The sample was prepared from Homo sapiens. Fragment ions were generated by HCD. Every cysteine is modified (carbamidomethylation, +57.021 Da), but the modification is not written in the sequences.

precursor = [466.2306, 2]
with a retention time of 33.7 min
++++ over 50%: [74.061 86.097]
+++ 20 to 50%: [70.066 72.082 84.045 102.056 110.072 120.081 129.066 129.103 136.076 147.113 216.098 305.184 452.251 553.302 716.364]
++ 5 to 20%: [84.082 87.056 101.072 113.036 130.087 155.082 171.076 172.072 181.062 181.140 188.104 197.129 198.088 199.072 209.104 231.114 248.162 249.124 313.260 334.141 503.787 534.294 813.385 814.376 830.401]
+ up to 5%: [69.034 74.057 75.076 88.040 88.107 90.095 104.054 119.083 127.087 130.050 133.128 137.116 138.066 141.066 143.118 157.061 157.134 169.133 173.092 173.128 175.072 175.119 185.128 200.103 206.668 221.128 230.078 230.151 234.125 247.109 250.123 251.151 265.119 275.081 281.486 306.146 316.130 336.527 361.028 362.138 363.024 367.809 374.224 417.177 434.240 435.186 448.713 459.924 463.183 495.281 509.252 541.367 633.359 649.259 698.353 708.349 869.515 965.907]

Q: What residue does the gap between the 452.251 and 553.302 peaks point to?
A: The difference is 101.051, which corresponds to threonine (T), residue mass 101.048.

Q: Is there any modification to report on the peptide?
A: No modifications to list.

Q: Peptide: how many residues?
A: 8 amino acid residues.

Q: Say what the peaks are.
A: 147.113 is y1 +K | 248.162 is y2 +T | 305.184 is y3 +G | 452.251 is y4 +F | 553.302 is y5 +T | 716.364 is y6 +Y | 830.401 is y7 +N | 216.098 is b2 +TN | 129.103 is y1-H2O | 130.087 is y1-NH3 | 230.151 is y2-H2O | 434.240 is y4-H2O | 698.353 is y6-H2O | 813.385 is y7-NH3 | 198.088 is b2-H2O | 199.072 is b2-NH3 | 362.138 is b3-NH3 | 463.183 is b4-NH3 | 74.061 is a1 | 188.104 is a2 | 221.128 is TF-CO internal | 231.114 is TF-H2O internal | 247.109 is YT-H2O internal | 249.124 is TF internal | 265.119 is YT internal | 306.146 is TFG internal | 84.082 is Imm-K-NH3 | 87.056 is Imm-N | 120.081 is Imm-F | 136.076 is Imm-Y

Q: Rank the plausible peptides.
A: TNYTFGTK [confident]

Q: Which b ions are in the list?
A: b2.